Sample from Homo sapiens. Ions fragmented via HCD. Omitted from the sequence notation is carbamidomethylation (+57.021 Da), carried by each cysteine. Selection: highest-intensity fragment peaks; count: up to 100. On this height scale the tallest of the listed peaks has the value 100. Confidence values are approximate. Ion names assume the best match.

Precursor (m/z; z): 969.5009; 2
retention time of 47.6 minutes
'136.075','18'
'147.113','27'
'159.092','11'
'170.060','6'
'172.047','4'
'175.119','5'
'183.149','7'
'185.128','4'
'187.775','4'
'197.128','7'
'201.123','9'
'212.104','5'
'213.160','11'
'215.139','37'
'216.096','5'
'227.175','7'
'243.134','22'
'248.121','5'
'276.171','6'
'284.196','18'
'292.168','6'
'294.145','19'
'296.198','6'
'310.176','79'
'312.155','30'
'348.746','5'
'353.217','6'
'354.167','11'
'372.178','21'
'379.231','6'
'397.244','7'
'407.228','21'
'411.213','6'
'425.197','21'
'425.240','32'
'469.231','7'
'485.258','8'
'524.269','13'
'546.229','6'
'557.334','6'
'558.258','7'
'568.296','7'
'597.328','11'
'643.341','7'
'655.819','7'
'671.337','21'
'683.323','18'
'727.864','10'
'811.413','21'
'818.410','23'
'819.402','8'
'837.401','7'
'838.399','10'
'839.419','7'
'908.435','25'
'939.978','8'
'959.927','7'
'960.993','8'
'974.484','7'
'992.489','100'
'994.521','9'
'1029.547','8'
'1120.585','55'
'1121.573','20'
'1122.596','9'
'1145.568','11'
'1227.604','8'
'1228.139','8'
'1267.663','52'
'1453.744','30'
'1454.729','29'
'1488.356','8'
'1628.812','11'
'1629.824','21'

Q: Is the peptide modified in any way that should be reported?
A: Yes, the peptide carries acetylation on the N-terminus.

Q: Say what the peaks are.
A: y8 (992.49) | y2 (310.18) | y9 (1120.59) | y10 (1267.66) | int(EL-CO) (215.14) | y11 (1453.74) | y1 (147.11) | b6 (818.41) | int(EL) (243.13) | b13 isotope (1629.82) | y3 (425.20) | b5 (671.34) | b3 (372.18) | int(PEELVD) (683.32) | Imm-Y (136.08) | y4 (524.27) | Imm-W (159.09) | b3-H2O (354.17) | b13 (1628.81) | int(LV) (213.16) | int(IS) (201.12) | b4 (485.26) | precursor-NH3^2 (960.99) | y8-H2O (974.48) | int(PEEL) (469.23) | a5 (643.34) | int(PEELV) (568.30) | int(FK) (276.17)

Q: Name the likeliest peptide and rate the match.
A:
1. [Acetyl]-EISLWFKPEELVDYK [confident, 99%]